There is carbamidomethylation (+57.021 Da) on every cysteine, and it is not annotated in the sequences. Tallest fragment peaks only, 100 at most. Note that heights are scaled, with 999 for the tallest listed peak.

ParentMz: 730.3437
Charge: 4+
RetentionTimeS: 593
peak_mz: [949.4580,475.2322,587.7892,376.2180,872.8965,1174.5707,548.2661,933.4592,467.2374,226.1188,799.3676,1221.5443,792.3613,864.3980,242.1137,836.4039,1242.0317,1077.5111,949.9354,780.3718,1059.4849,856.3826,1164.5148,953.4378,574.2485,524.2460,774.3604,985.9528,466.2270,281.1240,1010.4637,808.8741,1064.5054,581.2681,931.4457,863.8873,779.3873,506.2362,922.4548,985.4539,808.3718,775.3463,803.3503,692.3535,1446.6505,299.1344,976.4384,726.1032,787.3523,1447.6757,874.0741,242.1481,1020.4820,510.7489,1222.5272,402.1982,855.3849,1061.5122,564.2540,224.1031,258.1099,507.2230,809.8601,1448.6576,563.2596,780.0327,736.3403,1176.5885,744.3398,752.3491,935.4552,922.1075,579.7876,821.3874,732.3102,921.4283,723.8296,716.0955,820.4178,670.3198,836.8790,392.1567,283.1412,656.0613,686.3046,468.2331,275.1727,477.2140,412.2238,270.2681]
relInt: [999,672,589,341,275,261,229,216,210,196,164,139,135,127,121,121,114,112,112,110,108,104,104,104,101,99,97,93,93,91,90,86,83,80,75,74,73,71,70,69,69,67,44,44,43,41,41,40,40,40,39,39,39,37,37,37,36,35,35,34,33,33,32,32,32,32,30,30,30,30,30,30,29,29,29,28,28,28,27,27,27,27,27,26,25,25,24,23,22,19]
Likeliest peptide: unidentified

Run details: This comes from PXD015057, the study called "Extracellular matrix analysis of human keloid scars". Taxon: Homo sapiens. Sample details: material: dermis (de-epithelialized skin); extract: 4 M guanidine hydrochloride (integral ECM fraction). For digestion, trypsin was used. The mass spectrometer used for acquisition was Q Exactive.